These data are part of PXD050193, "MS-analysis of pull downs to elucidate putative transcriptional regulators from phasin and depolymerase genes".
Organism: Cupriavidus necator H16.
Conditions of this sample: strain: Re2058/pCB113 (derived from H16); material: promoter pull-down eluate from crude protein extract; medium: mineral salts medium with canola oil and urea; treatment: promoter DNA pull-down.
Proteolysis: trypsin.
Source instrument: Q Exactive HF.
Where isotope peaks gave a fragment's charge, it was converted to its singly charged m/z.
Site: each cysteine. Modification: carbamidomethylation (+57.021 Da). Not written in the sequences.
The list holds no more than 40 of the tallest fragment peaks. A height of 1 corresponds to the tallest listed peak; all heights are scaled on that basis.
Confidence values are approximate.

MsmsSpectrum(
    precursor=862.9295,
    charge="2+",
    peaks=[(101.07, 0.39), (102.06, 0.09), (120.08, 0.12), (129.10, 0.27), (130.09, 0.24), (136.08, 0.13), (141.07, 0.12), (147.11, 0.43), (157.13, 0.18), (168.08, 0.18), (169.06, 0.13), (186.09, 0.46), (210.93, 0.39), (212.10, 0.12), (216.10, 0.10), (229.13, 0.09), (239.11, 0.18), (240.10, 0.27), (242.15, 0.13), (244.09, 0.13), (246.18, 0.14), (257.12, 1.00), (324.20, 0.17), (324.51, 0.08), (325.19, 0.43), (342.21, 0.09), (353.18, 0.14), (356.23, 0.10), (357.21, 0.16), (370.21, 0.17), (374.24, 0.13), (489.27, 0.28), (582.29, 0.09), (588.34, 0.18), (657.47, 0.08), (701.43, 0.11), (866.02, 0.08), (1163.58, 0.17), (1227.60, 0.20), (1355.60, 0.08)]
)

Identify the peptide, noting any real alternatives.
QGAIQTM(+15.99)DYLVDQVK, 99%

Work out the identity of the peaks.
a1 101.07; y1-H2O 129.10; y1-NH3 130.09; imm. Y 136.08; y1 147.11; b2-H2O 168.08; b2-NH3 169.06; b2 186.09; int(DQ-CO) 216.10; a3 229.13; b3-H2O 239.11; b3-NH3 240.10; int(IQ) 242.15; int(DQ) 244.09; y2 246.18; b3 257.12; a4 342.21; b4-NH3 353.18; y3-H2O 356.23; y3-NH3 357.21; b4 370.21; y3 374.24; y4 489.27; b6-NH3 582.29; y5 588.34; y10 1227.60